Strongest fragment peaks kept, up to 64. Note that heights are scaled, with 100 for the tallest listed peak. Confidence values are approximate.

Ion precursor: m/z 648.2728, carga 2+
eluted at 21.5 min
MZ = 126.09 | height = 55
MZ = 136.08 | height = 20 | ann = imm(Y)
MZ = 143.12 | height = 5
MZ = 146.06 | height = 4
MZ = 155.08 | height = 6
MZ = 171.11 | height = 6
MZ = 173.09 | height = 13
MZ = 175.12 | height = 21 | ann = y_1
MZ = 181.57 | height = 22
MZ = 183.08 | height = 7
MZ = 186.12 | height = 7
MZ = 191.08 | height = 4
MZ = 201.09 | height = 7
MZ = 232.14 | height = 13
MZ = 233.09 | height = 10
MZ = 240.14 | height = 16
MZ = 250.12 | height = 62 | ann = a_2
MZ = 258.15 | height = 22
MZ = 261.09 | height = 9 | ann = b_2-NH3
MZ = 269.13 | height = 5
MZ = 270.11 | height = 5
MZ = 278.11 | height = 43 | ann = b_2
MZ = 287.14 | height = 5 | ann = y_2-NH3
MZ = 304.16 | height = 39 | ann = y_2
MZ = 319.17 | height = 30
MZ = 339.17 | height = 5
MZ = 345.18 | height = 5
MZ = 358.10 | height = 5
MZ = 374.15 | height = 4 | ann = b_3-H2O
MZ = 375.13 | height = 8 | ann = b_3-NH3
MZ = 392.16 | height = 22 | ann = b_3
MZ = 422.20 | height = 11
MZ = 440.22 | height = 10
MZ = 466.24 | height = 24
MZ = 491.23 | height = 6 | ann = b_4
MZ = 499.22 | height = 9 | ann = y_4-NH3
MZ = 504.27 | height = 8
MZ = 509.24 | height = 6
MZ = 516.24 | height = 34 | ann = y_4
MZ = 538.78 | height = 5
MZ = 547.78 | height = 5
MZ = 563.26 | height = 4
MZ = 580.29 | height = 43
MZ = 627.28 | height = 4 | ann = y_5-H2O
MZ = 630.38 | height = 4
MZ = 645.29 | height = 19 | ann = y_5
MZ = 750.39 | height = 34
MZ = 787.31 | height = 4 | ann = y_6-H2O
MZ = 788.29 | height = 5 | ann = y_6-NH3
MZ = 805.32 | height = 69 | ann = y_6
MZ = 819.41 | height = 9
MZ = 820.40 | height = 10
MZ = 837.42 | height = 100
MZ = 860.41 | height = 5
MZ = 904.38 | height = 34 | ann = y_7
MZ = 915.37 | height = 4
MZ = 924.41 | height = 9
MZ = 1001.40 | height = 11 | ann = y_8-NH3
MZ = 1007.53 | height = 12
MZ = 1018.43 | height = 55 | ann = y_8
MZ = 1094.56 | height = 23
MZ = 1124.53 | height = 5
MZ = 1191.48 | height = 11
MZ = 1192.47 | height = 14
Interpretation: NYNVC(cam)EPDER (prob. 99%)
PTMs: carbamidomethylation on C5
Formula: C52H78N16O21S
Theoretical neutral mass: 1294.5248 Da
Precursor error: +4.8 ppm
Explained intensity: 44%
Backbone bonds with an ion: 7 of 9
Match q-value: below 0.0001
From protein: Adenylyltransferase and sulfurtransferase UBA4 (UBA4, P38820)
Position in protein: 315-324
Taxon: Saccharomyces cerevisiae
Measured neutral mass: 1294.531 Da

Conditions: The analysed material came from Saccharomyces cerevisiae. Proteolytic enzyme: trypsin. The instrument in this experiment was Orbitrap Eclipse; ions were fragmented by HCD.